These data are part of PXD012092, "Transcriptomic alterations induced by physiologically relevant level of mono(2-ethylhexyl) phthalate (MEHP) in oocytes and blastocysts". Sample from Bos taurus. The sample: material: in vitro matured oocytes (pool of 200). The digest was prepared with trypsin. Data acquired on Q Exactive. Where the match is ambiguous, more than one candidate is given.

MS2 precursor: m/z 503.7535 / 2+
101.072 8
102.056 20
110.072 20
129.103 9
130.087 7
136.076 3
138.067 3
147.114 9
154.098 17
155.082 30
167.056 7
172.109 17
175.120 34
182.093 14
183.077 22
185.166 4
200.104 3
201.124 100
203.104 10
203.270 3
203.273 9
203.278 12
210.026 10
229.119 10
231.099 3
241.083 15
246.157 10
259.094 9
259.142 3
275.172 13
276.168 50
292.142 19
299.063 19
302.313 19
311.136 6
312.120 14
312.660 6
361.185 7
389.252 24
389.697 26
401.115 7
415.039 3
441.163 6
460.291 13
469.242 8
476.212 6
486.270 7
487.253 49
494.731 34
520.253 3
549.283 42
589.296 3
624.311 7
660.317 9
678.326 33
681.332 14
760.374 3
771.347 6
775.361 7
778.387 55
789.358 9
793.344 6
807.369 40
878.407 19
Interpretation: DLPGHPN[Deamidated]GAK - very strong
PTMs: deamidation on N7; Chemical formula: C43H67N13O15; Explained intensity: 36%; From protein: Transducin-like enhancer protein 6 (TLE6, A0AAA9ST08); Precursor neutral mass: 1005.492 Da
Labelled peaks: 147.11: y1 +K; 275.17: y3 +GA; 487.25: y5 +PN[Deamidated]; 624.31: y6 +H; 312.66: y6^2; 681.33: y7 +G; 778.39: y8 +P; 389.70: y8^2; 229.12: b2 +DL; 520.25: b5 +PGH; 789.36: b8 +PN[Deamidated]G; 129.10: y1-H2O; 130.09: y1-NH3; 771.35: b8-H2O; 201.12: a2; 292.14: PGH internal; 110.07: immonium H